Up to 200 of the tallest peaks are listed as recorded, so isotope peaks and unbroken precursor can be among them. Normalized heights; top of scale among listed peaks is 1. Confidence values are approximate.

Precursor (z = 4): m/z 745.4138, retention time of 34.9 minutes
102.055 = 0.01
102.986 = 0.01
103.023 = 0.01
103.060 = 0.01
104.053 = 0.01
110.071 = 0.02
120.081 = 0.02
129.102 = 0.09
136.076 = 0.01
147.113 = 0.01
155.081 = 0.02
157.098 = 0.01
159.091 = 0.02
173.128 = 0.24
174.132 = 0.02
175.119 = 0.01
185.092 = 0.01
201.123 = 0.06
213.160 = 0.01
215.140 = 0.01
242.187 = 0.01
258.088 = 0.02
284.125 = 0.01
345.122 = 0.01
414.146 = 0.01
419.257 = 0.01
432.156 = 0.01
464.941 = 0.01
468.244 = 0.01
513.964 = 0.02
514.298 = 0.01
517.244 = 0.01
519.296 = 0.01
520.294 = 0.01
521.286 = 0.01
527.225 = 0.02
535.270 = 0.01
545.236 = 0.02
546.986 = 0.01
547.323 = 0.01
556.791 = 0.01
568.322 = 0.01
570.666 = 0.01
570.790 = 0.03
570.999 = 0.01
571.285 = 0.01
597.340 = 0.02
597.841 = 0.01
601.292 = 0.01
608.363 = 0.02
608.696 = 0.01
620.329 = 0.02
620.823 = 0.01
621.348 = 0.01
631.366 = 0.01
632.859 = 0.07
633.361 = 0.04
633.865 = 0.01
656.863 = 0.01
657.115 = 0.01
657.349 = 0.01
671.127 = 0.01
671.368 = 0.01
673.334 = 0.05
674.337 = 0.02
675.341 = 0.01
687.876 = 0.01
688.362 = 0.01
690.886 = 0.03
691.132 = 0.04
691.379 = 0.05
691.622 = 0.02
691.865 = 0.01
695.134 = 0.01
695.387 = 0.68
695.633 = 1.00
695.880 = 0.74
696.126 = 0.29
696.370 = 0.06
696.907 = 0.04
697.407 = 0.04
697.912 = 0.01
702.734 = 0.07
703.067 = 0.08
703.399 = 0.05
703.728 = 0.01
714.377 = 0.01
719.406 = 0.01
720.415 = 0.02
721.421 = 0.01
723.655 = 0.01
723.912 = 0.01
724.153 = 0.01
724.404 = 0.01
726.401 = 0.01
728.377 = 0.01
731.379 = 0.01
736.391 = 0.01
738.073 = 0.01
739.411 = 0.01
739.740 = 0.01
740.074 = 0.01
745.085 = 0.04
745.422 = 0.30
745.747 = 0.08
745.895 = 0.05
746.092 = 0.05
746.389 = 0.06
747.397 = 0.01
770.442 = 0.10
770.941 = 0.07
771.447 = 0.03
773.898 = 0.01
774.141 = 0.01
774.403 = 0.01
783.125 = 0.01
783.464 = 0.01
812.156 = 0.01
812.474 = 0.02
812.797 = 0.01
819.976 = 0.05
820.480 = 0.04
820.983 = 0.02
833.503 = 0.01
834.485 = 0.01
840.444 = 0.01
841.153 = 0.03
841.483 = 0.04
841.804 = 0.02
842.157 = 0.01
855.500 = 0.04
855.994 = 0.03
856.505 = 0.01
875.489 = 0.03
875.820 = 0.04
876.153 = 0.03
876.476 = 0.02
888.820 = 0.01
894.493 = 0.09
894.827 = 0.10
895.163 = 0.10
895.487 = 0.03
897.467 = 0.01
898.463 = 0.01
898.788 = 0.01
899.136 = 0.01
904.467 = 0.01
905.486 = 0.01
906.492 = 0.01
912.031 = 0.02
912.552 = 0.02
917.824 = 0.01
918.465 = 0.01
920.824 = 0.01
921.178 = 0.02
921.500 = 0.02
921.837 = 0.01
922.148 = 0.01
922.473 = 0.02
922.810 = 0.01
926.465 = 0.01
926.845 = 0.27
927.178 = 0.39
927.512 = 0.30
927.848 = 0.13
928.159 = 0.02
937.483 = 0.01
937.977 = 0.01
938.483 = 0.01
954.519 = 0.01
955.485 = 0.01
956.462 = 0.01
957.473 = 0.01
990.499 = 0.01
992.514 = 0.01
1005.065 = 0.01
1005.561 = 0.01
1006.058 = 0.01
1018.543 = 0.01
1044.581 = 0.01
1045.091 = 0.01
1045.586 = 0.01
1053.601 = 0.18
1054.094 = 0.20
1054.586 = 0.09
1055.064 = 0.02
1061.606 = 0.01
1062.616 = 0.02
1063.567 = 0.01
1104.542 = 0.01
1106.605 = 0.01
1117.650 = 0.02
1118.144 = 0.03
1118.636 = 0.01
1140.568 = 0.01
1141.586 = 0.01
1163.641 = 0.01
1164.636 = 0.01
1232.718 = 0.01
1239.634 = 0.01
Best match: SLPGCSSLKPGELAVFKANLERLPAPAGR
Estimated confidence: 0.99
Next best: none in contention
Bond coverage: 20 of 28 | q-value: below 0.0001 | Source protein: L-fucose transporter (Amuc_1833, B2UN40) | Order taken from the database: G11-E12, N19-E21, R22-L23, P24-G28
Peak labels:
102.055 imm E
120.081 imm F
173.128 a_2
174.132 a_2 M+1
175.119 y_1
201.123 b_2
284.125 int(PGE)
345.122 int(PGCS)
419.257 y_8^2
432.156 int(PGCSS)
464.941 y_13^3
468.244 int(PGELA)
513.964 y_14^3
514.298 y_14^3 M+1
517.244 a_6
527.225 b_6-H2O
545.236 b_6
546.986 y_15^3
547.323 y_15^3 M+1
568.322 y_6
570.666 y_16^3
570.999 y_16^3 M+1
597.340 y_11^2
597.841 y_11^2 M+1
608.363 y_17^3
608.696 y_17^3 M+1
632.859 y_12^2
633.361 y_12^2 M+1
633.865 y_12^2 M+2
695.387 y_27^4
695.633 y_27^4 M+1
695.880 y_27^4 M+2
696.126 y_27^4 M+3
696.907 y_13^2
697.407 y_13^2 M+1
697.912 y_13^2 M+2
702.734 y_20^3
703.067 y_20^3 M+1
703.399 y_20^3 M+2
703.728 y_20^3 M+3
723.655 y_28^4
723.912 y_28^4 M+1
770.442 y_14^2
770.941 y_14^2 M+1
771.447 y_14^2 M+2
783.125 y_22^3
783.464 y_22^3 M+1
819.976 y_15^2
820.480 y_15^2 M+1
820.983 y_15^2 M+2
841.153 y_24^3
841.483 y_24^3 M+1
855.500 y_16^2
855.994 y_16^2 M+1
875.489 y_25^3
875.820 y_25^3 M+1
876.153 y_25^3 M+2
894.493 y_26^3
894.827 y_26^3 M+1
895.163 y_26^3 M+2
912.031 y_17^2
926.845 y_27^3
927.178 y_27^3 M+1
927.512 y_27^3 M+2
927.848 y_27^3 M+3
1005.065 y_19^2
1005.561 y_19^2 M+1
1006.058 y_19^2 M+2
1044.581 y_20-H2O^2
1045.091 y_20-H2O^2 M+1
1045.586 y_20-H2O^2 M+2
1053.601 y_20^2
1054.094 y_20^2 M+1
1062.616 y_10-NH3
1117.650 y_21^2
1118.144 y_21^2 M+1
1118.636 y_21^2 M+2

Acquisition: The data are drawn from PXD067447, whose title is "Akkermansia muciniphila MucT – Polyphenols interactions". Derived from Akkermansia muciniphila ATCC BAA-835. Recorded for this sample: strain: MucT (ATCC BAA-835); material: cells; medium: basal medium; treatment: vehicle control; time: 21 h. Proteins were proteolysed with trypsin. The peptide ions were fragmented by HCD; the mass spectrometer was Orbitrap Exploris 480.